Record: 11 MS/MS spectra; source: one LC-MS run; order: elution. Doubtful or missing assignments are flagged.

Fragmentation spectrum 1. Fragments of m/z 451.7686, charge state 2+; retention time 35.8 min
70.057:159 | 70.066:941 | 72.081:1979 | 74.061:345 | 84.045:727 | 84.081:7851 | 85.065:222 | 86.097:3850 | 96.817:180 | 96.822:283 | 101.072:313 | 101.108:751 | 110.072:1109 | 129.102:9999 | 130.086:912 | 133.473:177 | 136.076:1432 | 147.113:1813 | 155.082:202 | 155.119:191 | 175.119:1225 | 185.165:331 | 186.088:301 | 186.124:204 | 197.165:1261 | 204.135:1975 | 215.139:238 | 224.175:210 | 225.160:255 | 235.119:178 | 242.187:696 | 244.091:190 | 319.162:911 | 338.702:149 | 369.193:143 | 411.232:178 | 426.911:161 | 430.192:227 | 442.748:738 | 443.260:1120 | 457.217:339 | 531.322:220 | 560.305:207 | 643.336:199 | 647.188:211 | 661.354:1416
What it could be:
- KITLQN(+0.98)GK, probability 99%
Mods: deamidation on N6 | Elemental formula: C39H71N11O13 | Calculated monoisotopic mass: 901.5233 Da | Bonds covered: 5 of 7 | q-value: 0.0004 | Order not shown by the fragments: K1-I2, L4-Q5
Peak assignments:
immonium T: 74.061
immonium Q-NH3: 84.045
immonium K-NH3: 84.081
immonium L/I: 86.097
immonium Q: 101.072
a1: 101.108
y1-H2O: 129.102
y1-NH3: 130.086
y1: 147.113
y2-H2O: 186.124
y2: 204.135
b2-H2O: 224.175
b2-NH3: 225.160
b2: 242.187
y3: 319.162
y4-NH3: 430.192
p-NH3^2: 443.260
y5: 560.305
y6-H2O: 643.336
y6: 661.354

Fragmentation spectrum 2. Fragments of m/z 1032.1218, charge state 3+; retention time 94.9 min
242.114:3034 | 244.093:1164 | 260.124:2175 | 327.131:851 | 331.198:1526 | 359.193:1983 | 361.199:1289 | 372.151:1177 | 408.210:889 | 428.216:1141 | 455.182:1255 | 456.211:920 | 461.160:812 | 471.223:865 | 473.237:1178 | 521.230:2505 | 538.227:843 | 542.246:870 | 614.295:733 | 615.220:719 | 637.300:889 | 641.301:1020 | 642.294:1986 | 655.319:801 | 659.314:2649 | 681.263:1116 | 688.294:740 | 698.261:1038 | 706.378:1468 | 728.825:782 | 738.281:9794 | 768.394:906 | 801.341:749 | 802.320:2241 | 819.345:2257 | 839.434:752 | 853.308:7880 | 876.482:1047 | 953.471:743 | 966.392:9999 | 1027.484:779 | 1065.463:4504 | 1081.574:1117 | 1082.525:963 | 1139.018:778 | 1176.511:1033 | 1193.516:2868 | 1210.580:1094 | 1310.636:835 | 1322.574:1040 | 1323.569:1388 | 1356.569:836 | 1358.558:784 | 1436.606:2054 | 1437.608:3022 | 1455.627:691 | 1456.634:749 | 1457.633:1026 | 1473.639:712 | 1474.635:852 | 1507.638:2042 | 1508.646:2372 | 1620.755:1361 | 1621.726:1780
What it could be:
- TSAVNWC(+57.02)PNDQTVLANEQVIDGC(+57.02)C(+57.02)WR via the M+1 peak, probability 40%
- TSAVNWC(+57.02)PNDQTVLAN(+0.98)EQVIDGC(+57.02)C(+57.02)WR, probability 30%
- TSAVNWC(+57.02)PN(+0.98)DQTVLANEQVIDGC(+57.02)C(+57.02)WR, probability 5%
Peak assignments (top candidate):
b3-H2O: 242.114
int(DQ): 244.093
b3: 260.124
int(PND): 327.131
a4: 331.198
b4: 359.193
y2: 361.199
int(NEQ): 372.151
int(LANE): 428.216
b5-NH3: 456.211
int(NWC(+57.02)): 461.160
int(NEQV): 471.223
b5: 473.237
y3: 521.230
b6-H2O: 641.301
b6-NH3: 642.294
b6: 659.314
y4: 681.263
y5: 738.281
b7-H2O: 801.341
b7-NH3: 802.320
b7: 819.345
y6: 853.308
y7: 966.392
y8: 1065.463
y9-NH3: 1176.511
y9: 1193.516
y10: 1322.574
y10+i: 1323.569
b12-H2O: 1356.569
y11: 1436.606
y11+i: 1437.608
b13-H2O: 1455.627
b13-NH3: 1456.634
b13-NH3+i: 1457.633
b13: 1473.639
b13+i: 1474.635
y12: 1507.638
y12+i: 1508.646

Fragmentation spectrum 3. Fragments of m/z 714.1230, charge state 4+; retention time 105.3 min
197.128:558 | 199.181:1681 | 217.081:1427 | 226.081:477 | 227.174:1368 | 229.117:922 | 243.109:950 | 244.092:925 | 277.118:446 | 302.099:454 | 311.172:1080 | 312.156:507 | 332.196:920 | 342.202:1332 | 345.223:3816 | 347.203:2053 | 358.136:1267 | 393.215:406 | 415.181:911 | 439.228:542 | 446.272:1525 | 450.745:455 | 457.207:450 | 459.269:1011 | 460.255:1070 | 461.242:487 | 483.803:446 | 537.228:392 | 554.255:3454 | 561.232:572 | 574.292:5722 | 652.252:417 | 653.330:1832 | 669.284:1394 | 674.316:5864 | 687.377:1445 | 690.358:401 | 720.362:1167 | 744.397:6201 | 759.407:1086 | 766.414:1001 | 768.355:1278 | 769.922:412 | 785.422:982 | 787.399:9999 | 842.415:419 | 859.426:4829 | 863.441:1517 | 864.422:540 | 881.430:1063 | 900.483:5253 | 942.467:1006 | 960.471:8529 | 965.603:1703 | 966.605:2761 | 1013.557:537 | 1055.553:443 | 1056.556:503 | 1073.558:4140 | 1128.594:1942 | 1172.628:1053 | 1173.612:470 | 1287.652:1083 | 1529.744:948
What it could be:
- MKDDAIIILDPVNQDVITDGLNN(+0.98)GIR, probability 90%
- MKDDAIIILDPVNQDVITDGLN(+0.98)NGIR, probability 5%
Mods: deamidation on N23 | Elemental formula: C122H205N33O43S | Calculated monoisotopic mass: 2852.4590 Da | Bonds covered: 16 of 25 | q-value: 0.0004 | Order not shown by the fragments: M1-A5, L9-D10, P11-V12, N13-Q14, G24-R26
Peak assignments (top candidate):
int(PV): 197.128
int(II-CO): 199.181
int(TD): 217.081
int(II): 227.174
int(LD): 229.117
int(NQ): 243.109
int(QD): 244.092
int(DDA): 302.099
int(PVN): 311.172
int(DPV): 312.156
int(ILD): 342.202
y3: 345.223
int(NQD): 358.136
int(DDAI): 415.181
int(PVNQ): 439.228
b8^2: 450.745
y4: 460.255
int(PVNQD): 554.255
b5: 561.232
y5: 574.292
b6: 674.316
y6: 687.377
y7: 744.397
a7: 759.407
b7: 787.399
y8: 859.426
y16^2: 863.441
b8: 900.483
y9-H2O: 942.467
y9: 960.471
y10: 1073.558
b10: 1128.594
y11: 1172.628
y12: 1287.652
y14: 1529.744

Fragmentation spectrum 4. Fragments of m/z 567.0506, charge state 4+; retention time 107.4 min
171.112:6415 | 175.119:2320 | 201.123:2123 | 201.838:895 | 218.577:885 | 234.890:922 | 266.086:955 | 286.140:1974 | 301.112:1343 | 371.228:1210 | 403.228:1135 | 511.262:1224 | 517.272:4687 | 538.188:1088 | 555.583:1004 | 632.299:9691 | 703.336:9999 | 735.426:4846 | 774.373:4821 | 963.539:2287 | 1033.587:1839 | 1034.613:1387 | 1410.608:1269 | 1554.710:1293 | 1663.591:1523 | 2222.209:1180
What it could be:
- VAVTELAHIVDETLAAN(+0.98)NLDR, probability 85%
Mods: deamidation on N17 | Elemental formula: C97H161N27O35 | Calculated monoisotopic mass: 2264.1648 Da | Bonds covered: 8 of 20 | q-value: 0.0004 | Order not shown by the fragments: V1-A2, V3-T4, E5-L14, L19-D20
Peak assignments:
b2: 171.112
y1: 175.119
int(VT): 201.123
int(AN(+0.98)N): 301.112
b4: 371.228
y3: 403.228
y4: 517.272
y5: 632.299
y6: 703.336
y7: 774.373

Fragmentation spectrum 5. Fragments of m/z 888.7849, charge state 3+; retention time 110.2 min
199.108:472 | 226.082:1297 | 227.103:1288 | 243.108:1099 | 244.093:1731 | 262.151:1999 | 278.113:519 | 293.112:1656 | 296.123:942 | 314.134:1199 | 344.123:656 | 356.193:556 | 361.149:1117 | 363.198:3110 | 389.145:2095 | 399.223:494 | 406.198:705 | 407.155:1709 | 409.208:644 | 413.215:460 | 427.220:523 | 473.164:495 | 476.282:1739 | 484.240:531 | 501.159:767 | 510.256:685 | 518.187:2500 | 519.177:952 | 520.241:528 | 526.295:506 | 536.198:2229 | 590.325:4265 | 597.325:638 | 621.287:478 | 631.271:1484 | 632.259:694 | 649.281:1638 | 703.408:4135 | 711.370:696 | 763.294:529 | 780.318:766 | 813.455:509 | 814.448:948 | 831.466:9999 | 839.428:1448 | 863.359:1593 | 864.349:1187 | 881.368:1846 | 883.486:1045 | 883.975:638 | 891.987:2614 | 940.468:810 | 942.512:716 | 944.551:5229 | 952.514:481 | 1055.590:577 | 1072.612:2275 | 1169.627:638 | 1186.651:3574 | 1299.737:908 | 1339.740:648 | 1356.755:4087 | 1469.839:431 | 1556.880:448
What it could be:
- ENYEIMTPESIGLNQIQLNLTSR via the M+1 peak, probability 99%
Mods: none | Elemental formula: C114H187N31O40S | Calculated monoisotopic mass: 2662.3272 Da | Bonds covered: 19 of 22 | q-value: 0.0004 | Order not shown by the fragments: E1-N2, P8-E9, S22-R23
Peak assignments:
int(TP): 199.108
b2-H2O: 226.082
int(PE): 227.103
int(NQ): 243.108
b2: 244.093
y2: 262.151
int(NY): 278.113
int(YE): 293.112
int(PES-H2O): 296.123
int(PES): 314.134
int(LNQ): 356.193
y3: 363.198
b3-H2O: 389.145
int(YEI): 406.198
b3: 407.155
int(GLNQ): 413.215
int(PESI): 427.220
y4: 476.282
int(PESIG): 484.240
b4-H2O: 518.187
int(NYEI): 520.241
b4: 536.198
y5: 590.325
int(PESIGL): 597.325
a5: 621.287
b5-H2O: 631.271
b5-NH3: 632.259
b5: 649.281
y6: 703.408
b6-NH3: 763.294
b6: 780.318
y7-H2O: 813.455
y7: 831.466
b7-H2O: 863.359
b7-NH3: 864.349
b7: 881.368
y16^2: 891.987
y17^2: 942.512
y8: 944.551
y9-NH3: 1055.590
y9: 1072.612
y10-NH3: 1169.627
y10: 1186.651
y11: 1299.737
y12-NH3: 1339.740
y12: 1356.755
y13: 1469.839
y14: 1556.880

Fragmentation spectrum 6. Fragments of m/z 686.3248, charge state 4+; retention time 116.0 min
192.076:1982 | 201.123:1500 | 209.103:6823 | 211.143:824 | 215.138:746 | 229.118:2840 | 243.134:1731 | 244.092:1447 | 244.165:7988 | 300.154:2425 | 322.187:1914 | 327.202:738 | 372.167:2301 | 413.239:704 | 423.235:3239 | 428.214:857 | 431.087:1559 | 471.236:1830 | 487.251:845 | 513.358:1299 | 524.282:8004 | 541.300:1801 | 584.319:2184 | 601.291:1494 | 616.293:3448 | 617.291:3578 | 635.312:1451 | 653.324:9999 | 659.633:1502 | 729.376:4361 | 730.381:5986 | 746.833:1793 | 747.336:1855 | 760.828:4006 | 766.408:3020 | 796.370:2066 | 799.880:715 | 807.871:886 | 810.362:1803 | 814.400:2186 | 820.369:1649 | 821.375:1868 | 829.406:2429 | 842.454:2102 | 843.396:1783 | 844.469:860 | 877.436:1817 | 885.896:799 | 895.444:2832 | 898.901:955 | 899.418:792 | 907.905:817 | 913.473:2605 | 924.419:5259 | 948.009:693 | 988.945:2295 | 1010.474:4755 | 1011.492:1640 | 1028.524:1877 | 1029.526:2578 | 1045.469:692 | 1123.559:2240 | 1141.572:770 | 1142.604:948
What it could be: no confident match

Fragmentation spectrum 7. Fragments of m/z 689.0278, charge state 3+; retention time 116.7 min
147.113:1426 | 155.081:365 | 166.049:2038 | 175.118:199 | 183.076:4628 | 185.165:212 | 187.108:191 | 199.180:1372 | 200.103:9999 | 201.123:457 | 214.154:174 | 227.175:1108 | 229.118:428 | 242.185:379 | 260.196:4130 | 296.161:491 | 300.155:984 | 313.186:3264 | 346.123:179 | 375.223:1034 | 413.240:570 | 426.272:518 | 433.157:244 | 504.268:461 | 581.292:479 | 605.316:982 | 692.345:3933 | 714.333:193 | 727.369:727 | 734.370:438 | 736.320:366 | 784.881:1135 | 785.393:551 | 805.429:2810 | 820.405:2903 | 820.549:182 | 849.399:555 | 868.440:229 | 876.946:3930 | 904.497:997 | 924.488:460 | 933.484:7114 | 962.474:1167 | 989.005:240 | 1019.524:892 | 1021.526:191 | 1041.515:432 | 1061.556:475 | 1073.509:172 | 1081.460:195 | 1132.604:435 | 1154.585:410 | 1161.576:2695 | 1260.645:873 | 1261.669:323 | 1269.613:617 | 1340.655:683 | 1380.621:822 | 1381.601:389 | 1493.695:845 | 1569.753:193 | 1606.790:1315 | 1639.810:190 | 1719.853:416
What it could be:
- AQLLADLADLDVLSTEDLK with a sodium ion in place of a proton (+21.982 Da); the site is not settled, probability 90%
Peak assignments:
y1: 147.113
b2-NH3: 183.076
int(LL-CO): 199.180
b2: 200.103
int(LS): 201.123
int(LL): 227.175
int(DL): 229.118
y2-H2O: 242.185
y2: 260.196
b3-NH3: 296.161
int(LAD): 300.155
b3: 313.186
int(TED): 346.123
y3: 375.223
int(LLAD): 413.240
b4: 426.272
int(STED): 433.157
y4: 504.268
y5: 605.316
y6: 692.345
y13^2: 727.369
y14^2: 784.881
y7: 805.429
y15^2: 820.405
y16-NH3^2: 868.440
y16^2: 876.946
y8: 904.497
y17-H2O^2: 924.488
y18-NH3^2: 989.005
y9: 1019.524
y10: 1132.604
b11: 1161.576
b12: 1260.645
y11: 1269.613
y12: 1340.655
y15: 1639.810

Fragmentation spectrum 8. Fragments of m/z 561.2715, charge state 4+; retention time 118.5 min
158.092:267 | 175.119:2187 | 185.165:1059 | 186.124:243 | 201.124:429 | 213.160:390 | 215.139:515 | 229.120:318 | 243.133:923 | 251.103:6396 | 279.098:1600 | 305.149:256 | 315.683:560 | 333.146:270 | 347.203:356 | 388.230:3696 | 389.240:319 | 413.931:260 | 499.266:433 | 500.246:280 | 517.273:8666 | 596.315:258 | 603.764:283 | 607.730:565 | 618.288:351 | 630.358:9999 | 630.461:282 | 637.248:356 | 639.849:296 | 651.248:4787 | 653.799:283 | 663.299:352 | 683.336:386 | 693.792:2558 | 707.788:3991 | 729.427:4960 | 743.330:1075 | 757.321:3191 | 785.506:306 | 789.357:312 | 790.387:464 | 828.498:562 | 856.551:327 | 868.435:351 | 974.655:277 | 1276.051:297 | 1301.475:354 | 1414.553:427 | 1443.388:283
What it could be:
- DYLDGVDVAEGELVVLENVR with a potassium ion in place of a proton (+37.956 Da) (unlocalised), probability 90%
Peak assignments:
y1-NH3: 158.092
y1: 175.119
int(LV-CO): 185.165
int(LD-CO): 201.124
int(LV): 213.160
int(EL-CO): 215.139
int(LD): 229.120
int(EL): 243.133
a2: 251.103
b2: 279.098
y5^2: 315.683
y3: 388.230
y4-H2O: 499.266
y4-NH3: 500.246
y4: 517.273
y5: 630.358
b6: 663.299
y12^2: 683.336
y6: 729.427
y14^2: 790.387
y7: 828.498
y16^2: 868.435

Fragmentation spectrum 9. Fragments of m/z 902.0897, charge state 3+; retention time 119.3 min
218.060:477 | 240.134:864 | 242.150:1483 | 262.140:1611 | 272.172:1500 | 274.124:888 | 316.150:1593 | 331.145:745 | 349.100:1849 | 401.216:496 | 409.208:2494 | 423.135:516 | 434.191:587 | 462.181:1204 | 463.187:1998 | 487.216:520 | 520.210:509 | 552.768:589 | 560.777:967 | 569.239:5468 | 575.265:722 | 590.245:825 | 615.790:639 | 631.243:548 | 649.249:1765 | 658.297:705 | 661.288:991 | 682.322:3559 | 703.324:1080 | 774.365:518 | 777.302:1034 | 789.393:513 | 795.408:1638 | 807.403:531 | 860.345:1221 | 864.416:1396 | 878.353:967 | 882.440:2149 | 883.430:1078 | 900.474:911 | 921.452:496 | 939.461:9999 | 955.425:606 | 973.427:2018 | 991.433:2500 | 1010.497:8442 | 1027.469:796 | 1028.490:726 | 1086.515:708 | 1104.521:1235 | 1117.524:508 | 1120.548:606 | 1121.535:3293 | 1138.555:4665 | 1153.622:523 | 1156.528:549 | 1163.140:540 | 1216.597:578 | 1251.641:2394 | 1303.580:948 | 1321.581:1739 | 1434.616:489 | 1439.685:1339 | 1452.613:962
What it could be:
- SDLM(+15.99)GEQTILC(+57.02)GMLQAGSLLC(+57.02)FDK via the M+1 peak, probability 99%
Mods: oxidation on M4, carbamidomethylation on C11 and carbamidomethylation on C21 | Elemental formula: C113H187N29O39S4 | Calculated monoisotopic mass: 2702.2424 Da | Bonds covered: 19 of 23 | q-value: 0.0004 | Order not shown by the fragments: S1-L3, C11-G12, D23-K24
Peak assignments:
int(C(+57.02)G): 218.060
int(LQ): 242.150
y2: 262.140
int(LC(+57.02)): 274.124
b3: 316.150
int(LC(+57.02)G): 331.145
int(C(+57.02)GM): 349.100
y3: 409.208
int(C(+57.02)FD): 423.135
int(LC(+57.02)GM): 462.181
b4: 463.187
b5: 520.210
y10-H2O^2: 560.777
y4: 569.239
b6-H2O: 631.243
b6: 649.249
y5: 682.322
b7: 777.302
y6: 795.408
b8-H2O: 860.345
b8: 878.353
y7: 882.440
y8-H2O: 921.452
y8: 939.461
b9-H2O: 973.427
b9: 991.433
y9: 1010.497
b10-H2O: 1086.515
b10: 1104.521
y10-H2O: 1120.548
y10-NH3: 1121.535
y10: 1138.555
y11: 1251.641
b12-H2O: 1303.580
b12: 1321.581
b13-H2O: 1434.616
b13: 1452.613

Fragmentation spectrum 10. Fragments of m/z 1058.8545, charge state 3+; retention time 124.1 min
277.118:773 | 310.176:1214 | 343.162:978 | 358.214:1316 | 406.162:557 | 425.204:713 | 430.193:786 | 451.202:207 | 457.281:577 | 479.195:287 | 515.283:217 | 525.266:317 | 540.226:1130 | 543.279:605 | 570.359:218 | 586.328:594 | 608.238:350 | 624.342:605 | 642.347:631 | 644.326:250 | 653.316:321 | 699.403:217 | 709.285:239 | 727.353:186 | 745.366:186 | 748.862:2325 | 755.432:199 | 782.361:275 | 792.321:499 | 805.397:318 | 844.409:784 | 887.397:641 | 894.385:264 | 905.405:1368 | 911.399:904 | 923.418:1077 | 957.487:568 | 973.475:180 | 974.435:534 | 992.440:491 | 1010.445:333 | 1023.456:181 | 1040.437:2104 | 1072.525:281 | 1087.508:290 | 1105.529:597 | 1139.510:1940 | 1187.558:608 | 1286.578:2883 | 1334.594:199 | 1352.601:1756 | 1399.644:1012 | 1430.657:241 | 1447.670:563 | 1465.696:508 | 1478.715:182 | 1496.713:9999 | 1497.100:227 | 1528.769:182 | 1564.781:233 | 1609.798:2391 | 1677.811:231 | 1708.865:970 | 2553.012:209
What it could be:
- AMFEETTLSLNDLVLPIFVEEEIDDYK via the M+1 peak, probability 99%
Mods: none | Elemental formula: C144H221N29O49S | Calculated monoisotopic mass: 3172.5414 Da | Bonds covered: 18 of 26 | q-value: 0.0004 | Order not shown by the fragments: A1-E4, T7-L8, L10-D12, P16-I17, Y26-K27
Peak assignments:
int(FE): 277.118
y2: 310.176
int(LND): 343.162
int(PIF): 358.214
int(FEE): 406.162
y3: 425.204
int(SLND): 430.193
a4: 451.202
int(PIFV): 457.281
b4: 479.195
y4: 540.226
b5: 608.238
y5: 653.316
b6: 709.285
y12^2: 748.862
y6: 782.361
b7-H2O: 792.321
y13^2: 805.397
b8-H2O: 905.405
y7: 911.399
b8: 923.418
b9-H2O: 992.440
b9: 1010.445
y8: 1040.437
b10-H2O: 1105.529
y9: 1139.510
y10: 1286.578
b12-H2O: 1334.594
b12: 1352.601
b13-H2O: 1447.670
b13: 1465.696
y12-H2O: 1478.715
y12: 1496.713
y13: 1609.798
y14: 1708.865

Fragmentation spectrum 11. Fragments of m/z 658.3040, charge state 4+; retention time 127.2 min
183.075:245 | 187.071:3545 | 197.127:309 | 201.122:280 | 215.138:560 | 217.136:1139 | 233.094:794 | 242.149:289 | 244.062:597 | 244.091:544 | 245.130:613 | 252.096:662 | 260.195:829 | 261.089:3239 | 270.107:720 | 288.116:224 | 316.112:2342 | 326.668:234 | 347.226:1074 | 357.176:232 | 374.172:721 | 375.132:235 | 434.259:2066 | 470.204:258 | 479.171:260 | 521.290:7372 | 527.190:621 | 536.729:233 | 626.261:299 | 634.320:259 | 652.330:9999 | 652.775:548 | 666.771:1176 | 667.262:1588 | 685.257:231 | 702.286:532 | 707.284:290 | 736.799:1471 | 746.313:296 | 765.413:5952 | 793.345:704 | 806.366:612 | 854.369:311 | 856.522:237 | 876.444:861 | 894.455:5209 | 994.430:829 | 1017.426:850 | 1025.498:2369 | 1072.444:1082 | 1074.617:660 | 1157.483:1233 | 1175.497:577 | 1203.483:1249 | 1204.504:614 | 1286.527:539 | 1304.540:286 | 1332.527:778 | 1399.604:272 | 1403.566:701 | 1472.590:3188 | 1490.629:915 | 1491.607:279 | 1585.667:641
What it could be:
- DAEYDLVHEMEASLMELMSSSLK via the M+2 peak, probability 99%
Mods: none | Elemental formula: C111H178N26O41S3 | Calculated monoisotopic mass: 2627.1805 Da | Bonds covered: 16 of 22 | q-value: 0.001 | Order not shown by the fragments: D1-A2, D5-L6, V7-E9, S13-L14, L22-K23
Peak assignments:
b2: 187.071
int(SL): 201.122
int(LM-CO): 217.136
int(EM-CO): 233.094
int(LM): 245.130
y2: 260.195
int(EM): 261.089
a3: 288.116
b3: 316.112
y6^2: 326.668
y3: 347.226
int(LME): 374.172
y4: 434.259
b4: 479.171
y5: 521.290
int(HEME): 527.190
b9^2: 536.729
y6-H2O: 634.320
y6: 652.330
b11^2: 666.771
b12^2: 702.286
b6: 707.284
b13-H2O^2: 736.799
y7: 765.413
b14-H2O^2: 793.345
y8-H2O: 876.444
y8: 894.455
y9: 1025.498
b9: 1072.444
a10: 1175.497
b10: 1203.483
a11: 1304.540
b11: 1332.527
b12: 1403.566
b13-H2O: 1472.590
b14-H2O: 1585.667

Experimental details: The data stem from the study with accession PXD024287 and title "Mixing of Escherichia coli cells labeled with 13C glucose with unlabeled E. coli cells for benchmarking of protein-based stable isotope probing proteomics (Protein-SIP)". Biological source: Escherichia coli. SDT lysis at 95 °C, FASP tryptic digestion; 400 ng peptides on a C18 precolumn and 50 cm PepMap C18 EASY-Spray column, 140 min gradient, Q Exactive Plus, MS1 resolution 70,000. Recorded for this sample: strain: K-12; material: cell pellet; medium: M9 minimal medium with glucose. The proteins were cleaved with trypsin. The spectra come from Q Exactive Plus, and fragmentation was by HCD.